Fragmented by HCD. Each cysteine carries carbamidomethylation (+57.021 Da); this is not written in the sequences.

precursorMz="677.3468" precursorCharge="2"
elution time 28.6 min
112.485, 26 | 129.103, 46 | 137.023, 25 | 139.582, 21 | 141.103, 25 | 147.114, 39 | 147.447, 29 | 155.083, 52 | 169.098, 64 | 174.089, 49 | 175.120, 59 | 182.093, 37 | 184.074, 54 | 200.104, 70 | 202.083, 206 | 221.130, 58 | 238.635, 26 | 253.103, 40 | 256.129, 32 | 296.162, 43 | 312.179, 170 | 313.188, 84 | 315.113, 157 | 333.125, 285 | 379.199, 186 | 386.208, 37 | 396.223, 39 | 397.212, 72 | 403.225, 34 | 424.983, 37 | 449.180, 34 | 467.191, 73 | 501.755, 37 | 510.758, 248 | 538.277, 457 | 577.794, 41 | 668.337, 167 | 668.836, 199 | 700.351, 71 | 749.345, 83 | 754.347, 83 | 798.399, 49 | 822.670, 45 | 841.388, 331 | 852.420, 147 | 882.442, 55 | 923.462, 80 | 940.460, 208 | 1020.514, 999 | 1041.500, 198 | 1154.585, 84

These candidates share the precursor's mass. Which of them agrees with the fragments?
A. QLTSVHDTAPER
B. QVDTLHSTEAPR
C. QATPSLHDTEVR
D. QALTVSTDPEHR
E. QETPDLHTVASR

Choice D (QALTVSTDPEHR). Matches (b and y ions) = 2 for A, 2 for B, 5 for C, 11 for D and 1 for E.

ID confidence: 99%
Marked peaks: {"y1+": 175.120, "b2-H2O+": 182.093, "b2+": 200.104, "b3-NH3+": 296.162, "y2+": 312.179, "b3+": 313.188, "b4-H2O+": 396.223, "b4-NH3+": 397.212, "y4+": 538.277, "y10++": 577.794, "precursor-H2O++": 668.337, "precursor-NH3++": 668.836, "y6+": 754.347, "b8-H2O+": 798.399, "y7+": 841.388, "y8+": 940.460, "y9+": 1041.500, "y10+": 1154.585}